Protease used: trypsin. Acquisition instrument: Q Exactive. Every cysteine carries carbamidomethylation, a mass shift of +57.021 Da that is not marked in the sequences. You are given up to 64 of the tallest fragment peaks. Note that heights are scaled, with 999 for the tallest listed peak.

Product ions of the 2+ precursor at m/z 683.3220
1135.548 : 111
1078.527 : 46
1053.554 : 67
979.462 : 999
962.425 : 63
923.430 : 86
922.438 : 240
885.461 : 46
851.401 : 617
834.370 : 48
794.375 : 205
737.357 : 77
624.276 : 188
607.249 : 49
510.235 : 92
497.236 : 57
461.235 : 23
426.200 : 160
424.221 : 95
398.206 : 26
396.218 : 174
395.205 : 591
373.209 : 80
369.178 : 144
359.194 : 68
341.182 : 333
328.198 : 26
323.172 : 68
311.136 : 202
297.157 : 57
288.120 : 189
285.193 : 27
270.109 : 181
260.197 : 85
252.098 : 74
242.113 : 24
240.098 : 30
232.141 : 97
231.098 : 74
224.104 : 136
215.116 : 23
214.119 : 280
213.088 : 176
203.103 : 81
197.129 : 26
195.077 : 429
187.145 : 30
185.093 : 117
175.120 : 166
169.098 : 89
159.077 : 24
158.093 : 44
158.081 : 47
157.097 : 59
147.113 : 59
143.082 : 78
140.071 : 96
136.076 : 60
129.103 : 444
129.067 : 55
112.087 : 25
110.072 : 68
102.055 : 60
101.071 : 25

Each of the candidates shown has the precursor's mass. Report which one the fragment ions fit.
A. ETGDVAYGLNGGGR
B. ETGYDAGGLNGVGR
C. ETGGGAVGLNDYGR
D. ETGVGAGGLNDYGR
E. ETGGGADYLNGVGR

It's D: ETGVGAGGLNDYGR. b and y ions with a match: 6 for A, 6 for B, 11 for C, 15 for D and 6 for E.

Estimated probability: 99%
Identified fragments:
101.071 int GA-CO
102.055 a(1)+
112.087 immonium R-NH3
129.067 int GA
129.103 int GV-CO
136.076 immonium Y
157.097 int GV
158.093 y(1)-NH3+
159.077 int TG
175.120 y(1)+
203.103 a(2)+
213.088 b(2)-H2O+
214.119 int GVG
215.116 y(2)-NH3+
231.098 b(2)+
232.141 y(2)+
270.109 b(3)-H2O+
288.120 b(3)+
369.178 b(4)-H2O+
395.205 y(3)+
426.200 y(8)++
497.236 b(6)-H2O+
510.235 y(4)+
607.249 y(5)-NH3+
624.276 y(5)+
737.357 y(6)+
794.375 y(7)+
834.370 y(8)-NH3+
851.401 y(8)+
922.438 y(9)+
962.425 y(10)-NH3+
979.462 y(10)+
1078.527 y(11)+
1135.548 y(12)+